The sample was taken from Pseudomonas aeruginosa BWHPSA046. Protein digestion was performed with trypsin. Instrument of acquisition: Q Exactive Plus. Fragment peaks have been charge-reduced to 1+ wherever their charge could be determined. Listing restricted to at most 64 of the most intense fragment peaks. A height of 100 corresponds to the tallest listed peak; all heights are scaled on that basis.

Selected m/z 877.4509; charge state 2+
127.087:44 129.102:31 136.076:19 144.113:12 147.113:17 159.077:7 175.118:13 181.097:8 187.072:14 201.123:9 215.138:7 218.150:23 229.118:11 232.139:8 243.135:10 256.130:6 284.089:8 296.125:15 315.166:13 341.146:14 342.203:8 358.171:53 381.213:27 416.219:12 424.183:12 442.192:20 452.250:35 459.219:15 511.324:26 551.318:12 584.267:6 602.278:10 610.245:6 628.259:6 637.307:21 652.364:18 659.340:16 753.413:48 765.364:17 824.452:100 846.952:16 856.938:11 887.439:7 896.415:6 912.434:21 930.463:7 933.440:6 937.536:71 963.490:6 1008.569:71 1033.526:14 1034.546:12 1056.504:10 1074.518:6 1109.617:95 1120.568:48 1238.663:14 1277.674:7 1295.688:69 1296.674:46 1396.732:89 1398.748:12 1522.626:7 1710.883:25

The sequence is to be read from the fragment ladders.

Converting the precursor at m/z 877.4509 (2+) to neutral mass gives 1752.887 Da.

The y-ion series, read from the C-terminus, with a start of 19.018 (water plus a proton):
y1 147.113: +128.095 = K
y2 218.150: +71.037 = A
y3 381.213: +163.063 = Y
y4 452.250: +71.037 = A
y5 551.318: +99.068 = V
y6 652.364: +101.046 = T
y7 753.413: +101.049 = T
y8 824.452: +71.039 = A
y9 937.536: +113.084 = L/I
y10 1008.569: +71.033 = A
y11 1109.617: +101.048 = T
y12 1238.663: +129.046 = E
y13 1295.688: +57.025 = G
y14 1396.732: +101.044 = T
From: last y ion; to: whole peptide (MH+); difference: 357.16 = a stretch that the mass alone does not identify

b series, read from the N-terminus, starting from a proton (1.007):
b? 187.072: +186.065 = a mass that would fit W, or A + D, or E + G
b? 358.171: +171.099 = K(+43.01)
b? 459.219: +101.048 = T

These singly charged ions give only part of the sequence: [186.065 Da]K[+43.0058]TGETALATTVAYAK. L is written for L/I.

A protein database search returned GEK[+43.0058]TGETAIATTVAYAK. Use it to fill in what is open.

GE weighs 186.064, for the gap of 186.065.
Total: 1752.889 Da calculated, 1752.887 Da from the precursor.

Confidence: high, 90%
Annotation: y1-H2O at 129.102, imm Y at 136.076, y1 at 147.113, a2 at 159.077, b2 at 187.072, y2-NH3 at 201.123, y2 at 218.150, b3-NH3 at 341.146, b3 at 358.171, y3 at 381.213, b4-NH3 at 442.192, y4 at 452.250, b4 at 459.219, y5 at 551.318, b6-NH3 at 628.259, y6 at 652.364, y7 at 753.413, y8 at 824.452, b9-H2O at 912.434, y9 at 937.536, y10 at 1008.569, y11 at 1109.617, y12 at 1238.663, y13-H2O at 1277.674, y13 at 1295.688, y14 at 1396.732